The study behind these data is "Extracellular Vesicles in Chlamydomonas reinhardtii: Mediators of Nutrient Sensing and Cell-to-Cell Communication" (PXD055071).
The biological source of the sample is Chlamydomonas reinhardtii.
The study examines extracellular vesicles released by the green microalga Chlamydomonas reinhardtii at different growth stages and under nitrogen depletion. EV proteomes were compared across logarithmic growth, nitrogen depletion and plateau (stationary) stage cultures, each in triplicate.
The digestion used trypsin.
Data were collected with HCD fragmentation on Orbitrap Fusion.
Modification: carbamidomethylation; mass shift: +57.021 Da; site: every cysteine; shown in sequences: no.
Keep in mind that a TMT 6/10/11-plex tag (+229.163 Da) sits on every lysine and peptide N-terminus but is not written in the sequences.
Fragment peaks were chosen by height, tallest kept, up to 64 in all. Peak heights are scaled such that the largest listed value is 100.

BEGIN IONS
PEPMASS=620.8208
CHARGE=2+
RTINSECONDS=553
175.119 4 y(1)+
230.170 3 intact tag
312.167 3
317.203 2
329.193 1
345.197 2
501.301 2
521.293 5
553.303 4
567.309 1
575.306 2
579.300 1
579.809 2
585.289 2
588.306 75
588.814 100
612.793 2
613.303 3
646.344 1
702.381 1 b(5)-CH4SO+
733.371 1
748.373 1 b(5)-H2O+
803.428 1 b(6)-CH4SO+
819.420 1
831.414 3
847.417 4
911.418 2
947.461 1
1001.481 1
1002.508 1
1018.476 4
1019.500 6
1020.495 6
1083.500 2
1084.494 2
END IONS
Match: GAM(+15.99)NFTQAR, probability 60%
Observed mass: 1239.627 Da